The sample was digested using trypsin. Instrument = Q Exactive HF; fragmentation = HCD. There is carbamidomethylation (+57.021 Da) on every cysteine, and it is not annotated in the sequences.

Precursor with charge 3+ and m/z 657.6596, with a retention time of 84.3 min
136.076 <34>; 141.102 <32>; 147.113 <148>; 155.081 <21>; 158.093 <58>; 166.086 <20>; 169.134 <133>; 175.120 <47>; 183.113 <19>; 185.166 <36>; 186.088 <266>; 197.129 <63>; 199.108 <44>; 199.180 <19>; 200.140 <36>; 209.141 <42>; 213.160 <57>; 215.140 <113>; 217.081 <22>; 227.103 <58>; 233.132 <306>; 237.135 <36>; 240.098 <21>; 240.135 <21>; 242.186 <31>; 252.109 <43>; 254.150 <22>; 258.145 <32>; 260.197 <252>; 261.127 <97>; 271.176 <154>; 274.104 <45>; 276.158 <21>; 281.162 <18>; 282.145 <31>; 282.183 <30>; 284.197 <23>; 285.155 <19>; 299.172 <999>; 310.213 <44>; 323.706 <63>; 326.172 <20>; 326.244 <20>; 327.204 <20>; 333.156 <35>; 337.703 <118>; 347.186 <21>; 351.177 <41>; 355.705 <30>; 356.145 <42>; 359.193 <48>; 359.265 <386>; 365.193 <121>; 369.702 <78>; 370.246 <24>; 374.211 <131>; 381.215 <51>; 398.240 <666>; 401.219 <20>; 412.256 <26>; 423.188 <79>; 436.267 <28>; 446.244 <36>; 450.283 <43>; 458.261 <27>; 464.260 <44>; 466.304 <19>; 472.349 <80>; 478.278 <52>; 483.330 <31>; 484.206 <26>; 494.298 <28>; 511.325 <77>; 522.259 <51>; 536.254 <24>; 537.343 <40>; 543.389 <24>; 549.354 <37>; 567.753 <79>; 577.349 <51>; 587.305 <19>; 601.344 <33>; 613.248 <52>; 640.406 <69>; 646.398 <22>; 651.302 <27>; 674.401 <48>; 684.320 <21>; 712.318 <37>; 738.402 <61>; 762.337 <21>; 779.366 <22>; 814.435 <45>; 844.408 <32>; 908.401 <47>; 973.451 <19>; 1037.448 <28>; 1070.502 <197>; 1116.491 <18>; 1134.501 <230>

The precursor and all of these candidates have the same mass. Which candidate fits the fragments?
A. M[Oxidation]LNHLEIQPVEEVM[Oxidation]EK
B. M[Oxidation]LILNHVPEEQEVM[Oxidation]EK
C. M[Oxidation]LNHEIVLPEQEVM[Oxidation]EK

The peptide is M[Oxidation]LILNHVPEEQEVM[Oxidation]EK (B). Matched b and y ions by option: 6 for A, 15 for B and 8 for C.

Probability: 99%
Fragment ions:
ion	m/z
a2	233.132
y9	1134.501
y9-CH4SO	1070.502
y1	147.113
b3	374.211
internal LNH	365.193
b2	261.127
y3	423.188
y9^2	567.753
b6^2	369.702
b2-CH4SO	197.129
b6	738.402
internal ILNH	478.278
internal PEEQE	613.248
y4	522.259
b6-CH4SO	674.401
y3-CH4SO	359.193
y7	908.401
internal LNHV	464.260
b3-CH4SO	310.213
internal PEE	356.145
internal NHV	351.177
b5-CH4SO	537.343
internal PEEQEV	712.318
b5	601.344
y2-H2O	258.145
y7-CH4SO	844.408
y8	1037.448
y4-CH4SO	458.261
y5	651.302
internal PEEQ	484.206
y6	779.366
y2	276.158
y6-NH3	762.337
internal VPE	326.172
y5-CH4SO	587.305
y8-CH4SO	973.451
y9-H2O	1116.491